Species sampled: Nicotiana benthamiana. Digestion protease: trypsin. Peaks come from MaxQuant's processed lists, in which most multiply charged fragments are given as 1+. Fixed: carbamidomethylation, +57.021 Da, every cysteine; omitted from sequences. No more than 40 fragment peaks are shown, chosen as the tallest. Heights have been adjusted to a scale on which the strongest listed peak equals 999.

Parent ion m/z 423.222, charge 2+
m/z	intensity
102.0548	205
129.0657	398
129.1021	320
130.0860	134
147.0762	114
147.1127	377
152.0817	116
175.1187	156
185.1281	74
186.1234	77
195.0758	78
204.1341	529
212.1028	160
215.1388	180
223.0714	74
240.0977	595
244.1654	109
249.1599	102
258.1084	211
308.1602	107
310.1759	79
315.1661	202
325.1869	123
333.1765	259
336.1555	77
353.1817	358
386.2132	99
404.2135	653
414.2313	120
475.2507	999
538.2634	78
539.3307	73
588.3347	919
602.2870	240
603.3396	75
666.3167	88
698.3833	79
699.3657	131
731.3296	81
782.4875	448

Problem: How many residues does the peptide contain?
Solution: It has 8 residues.

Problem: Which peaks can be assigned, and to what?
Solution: 147.1127 [y1], 204.1341 [y2], 333.1765 [y3], 404.2135 [y4], 475.2507 [y5], 588.3347 [y6], 258.1084 [b2], 129.1021 [y1-H2O], 130.0860 [y1-NH3], 186.1234 [y2-H2O], 315.1661 [y3-H2O], 698.3833 [y7-H2O], 699.3657 [y7-NH3], 240.0977 [b2-H2O], 353.1817 [b3-H2O], 102.0548 [a1], 185.1281 [int. LA]

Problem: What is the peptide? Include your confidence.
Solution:
  EQLAAEGK - 0.99

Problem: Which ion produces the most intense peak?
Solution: Ion y5 is the peak at m/z 475.2507: the last 5 residues (AAEGK), charge 1+.